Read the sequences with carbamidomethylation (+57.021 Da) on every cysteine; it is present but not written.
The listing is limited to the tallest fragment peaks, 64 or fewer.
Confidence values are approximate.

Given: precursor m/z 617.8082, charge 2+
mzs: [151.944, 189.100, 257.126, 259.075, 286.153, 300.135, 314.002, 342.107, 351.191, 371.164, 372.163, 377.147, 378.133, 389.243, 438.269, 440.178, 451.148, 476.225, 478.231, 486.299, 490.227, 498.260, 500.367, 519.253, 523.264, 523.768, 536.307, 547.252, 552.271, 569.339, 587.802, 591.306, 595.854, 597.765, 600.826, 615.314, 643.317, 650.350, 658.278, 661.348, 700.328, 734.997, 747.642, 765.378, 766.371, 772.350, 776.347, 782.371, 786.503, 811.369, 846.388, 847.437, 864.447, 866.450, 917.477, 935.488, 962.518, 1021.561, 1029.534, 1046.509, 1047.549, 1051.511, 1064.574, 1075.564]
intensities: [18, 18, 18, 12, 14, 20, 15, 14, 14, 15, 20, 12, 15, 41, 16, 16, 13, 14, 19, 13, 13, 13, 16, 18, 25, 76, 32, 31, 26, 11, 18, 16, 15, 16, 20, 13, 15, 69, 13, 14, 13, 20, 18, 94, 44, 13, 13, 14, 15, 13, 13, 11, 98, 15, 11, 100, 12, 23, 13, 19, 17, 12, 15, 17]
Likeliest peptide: (carb)-AGQAVDNFIEK
Confidence: 85%
Lower-ranked matches: -
PTMs: carbamylation on the N-terminus
Chemical formula: C53H83N15O19
Monoisotopic mass: 1233.5990 Da
Order not fixed by the main ion series: A1-Q3, I9-K11
Ions assigned: 389.243 -> y3 | 536.307 -> y4 | 650.350 -> y5 | 765.378 -> y6 | 864.447 -> y7 | 935.488 -> y8 | 300.135 -> b3 | 371.164 -> b4 | 846.388 -> b8 | 917.477 -> y8-H2O | 1046.509 -> y9-NH3 | 523.264 -> y9-H2O^2 | 523.768 -> y9-NH3^2 | 552.271 -> y10-NH3^2 | 257.126 -> internal GQA | 377.147 -> internal DNF | 490.227 -> internal DNFI

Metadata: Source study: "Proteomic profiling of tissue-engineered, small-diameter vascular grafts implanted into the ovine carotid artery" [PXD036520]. The sample analysed here came from Ovis aries. Enzyme: trypsin. MS used: timsTOF Pro.